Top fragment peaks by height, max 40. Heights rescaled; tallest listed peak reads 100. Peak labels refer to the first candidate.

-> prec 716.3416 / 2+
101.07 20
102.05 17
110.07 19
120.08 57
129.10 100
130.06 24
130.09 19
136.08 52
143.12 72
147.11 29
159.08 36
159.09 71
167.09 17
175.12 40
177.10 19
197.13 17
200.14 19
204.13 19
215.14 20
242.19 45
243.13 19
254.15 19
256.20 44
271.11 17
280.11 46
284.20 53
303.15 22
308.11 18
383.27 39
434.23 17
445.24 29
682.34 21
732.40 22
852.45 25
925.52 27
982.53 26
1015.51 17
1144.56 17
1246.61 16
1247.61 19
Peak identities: y1 at 147.11; y3 at 434.23; y5 at 682.34; y7 at 852.45; y8 at 1015.51; y9 at 1144.56; y1-H2O at 129.10; y1-NH3 at 130.09; imm. E at 102.05; imm. F at 120.08; imm. Y at 136.08; imm. W at 159.09
Assignment: WTEYGLTFTE(cam)K (prob. 0.75)
Observed mass: 1430.669 Da

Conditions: Species sampled: Equus caballus. Conditions of this sample: material: embryo (conceptus). The proteins had been digested by trypsin. Mass spectrometer Q Exactive HF, fragmentation HCD.